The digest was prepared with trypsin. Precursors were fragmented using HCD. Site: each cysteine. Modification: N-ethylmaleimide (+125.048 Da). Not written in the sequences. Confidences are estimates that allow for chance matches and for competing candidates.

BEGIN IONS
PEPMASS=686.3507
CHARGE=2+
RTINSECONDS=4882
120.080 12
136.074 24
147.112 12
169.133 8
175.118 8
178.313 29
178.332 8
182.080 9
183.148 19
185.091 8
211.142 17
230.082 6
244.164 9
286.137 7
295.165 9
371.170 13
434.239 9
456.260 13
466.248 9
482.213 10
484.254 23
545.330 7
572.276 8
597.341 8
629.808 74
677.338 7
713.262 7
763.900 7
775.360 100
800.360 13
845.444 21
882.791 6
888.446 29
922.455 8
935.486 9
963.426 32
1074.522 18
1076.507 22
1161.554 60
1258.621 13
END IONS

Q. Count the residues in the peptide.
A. 11 residues in total.

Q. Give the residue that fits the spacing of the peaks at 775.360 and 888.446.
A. The interval measures 113.086 and matches leucine or isoleucine (L/I), residue mass 113.084.

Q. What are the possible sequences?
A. LPSWLPEDWTK
Probability correct: 99%

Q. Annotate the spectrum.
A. 775.360 [y6]; 629.808 [y10^2]; 1161.554 [y9]; 888.446 [y7]; 484.254 [b4]; 183.148 [a2]; 1074.522 [y8]; 211.142 [b2]; 456.260 [a4]; 371.170 [int(PSW)]; 147.112 [y1]; 466.248 [b4-H2O]; 434.239 [y3]; 185.091 [int(PS)]; 572.276 [y9-H2O^2]; 597.341 [b5]; 677.338 [prec-H2O^2]

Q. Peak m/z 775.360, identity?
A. At m/z 775.360: y6, corresponding to the last 6 residues (PEDWTK), charge 1+.